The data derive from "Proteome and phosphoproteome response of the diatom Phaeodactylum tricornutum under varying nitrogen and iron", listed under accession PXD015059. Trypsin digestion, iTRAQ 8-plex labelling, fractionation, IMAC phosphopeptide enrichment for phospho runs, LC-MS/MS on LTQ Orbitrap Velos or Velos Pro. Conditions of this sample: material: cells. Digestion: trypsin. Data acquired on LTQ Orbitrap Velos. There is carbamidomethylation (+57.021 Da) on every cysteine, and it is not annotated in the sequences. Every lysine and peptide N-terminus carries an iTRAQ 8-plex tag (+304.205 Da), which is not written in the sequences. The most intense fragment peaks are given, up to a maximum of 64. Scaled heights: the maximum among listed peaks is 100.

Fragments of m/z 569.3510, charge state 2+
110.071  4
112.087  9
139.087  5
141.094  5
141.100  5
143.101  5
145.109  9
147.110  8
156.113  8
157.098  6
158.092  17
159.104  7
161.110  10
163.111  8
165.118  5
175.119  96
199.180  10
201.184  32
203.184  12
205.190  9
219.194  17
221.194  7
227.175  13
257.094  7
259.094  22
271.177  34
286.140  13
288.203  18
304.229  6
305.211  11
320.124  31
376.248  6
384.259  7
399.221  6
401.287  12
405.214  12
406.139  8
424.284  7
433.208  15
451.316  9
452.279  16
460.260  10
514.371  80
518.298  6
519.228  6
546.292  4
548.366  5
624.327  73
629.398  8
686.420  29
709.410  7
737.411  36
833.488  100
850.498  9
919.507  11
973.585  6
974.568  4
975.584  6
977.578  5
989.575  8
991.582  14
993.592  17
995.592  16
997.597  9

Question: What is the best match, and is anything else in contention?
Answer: FGDLILR
Confidence: 99%

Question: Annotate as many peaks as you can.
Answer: 175.12 = y1; 514.37 = y4; 624.33 = b3; 737.41 = b4; 271.18 = y2-NH3; 686.42 = y6; 288.20 = y2; 158.09 = y1-NH3; 452.28 = b1; 227.18 = int LI; 286.14 = int GDL; 401.29 = y3; 305.21 = intact tag; 199.18 = int LI-CO; 850.50 = b5; 112.09 = immonium R-NH3; 629.40 = y5; 424.28 = a1; 384.26 = y3-NH3; 399.22 = int GDLI

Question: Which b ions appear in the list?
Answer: b1, b3, b4 and b5.

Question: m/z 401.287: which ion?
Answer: For m/z 401.287, the assignment is y3: the last 3 residues (ILR), charge 1+.

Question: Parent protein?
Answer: JAB1/MPN/MOV34 metalloenzyme domain-containing protein (PHATRDRAFT_19982, B7FXZ2), residues 1903 to 1909.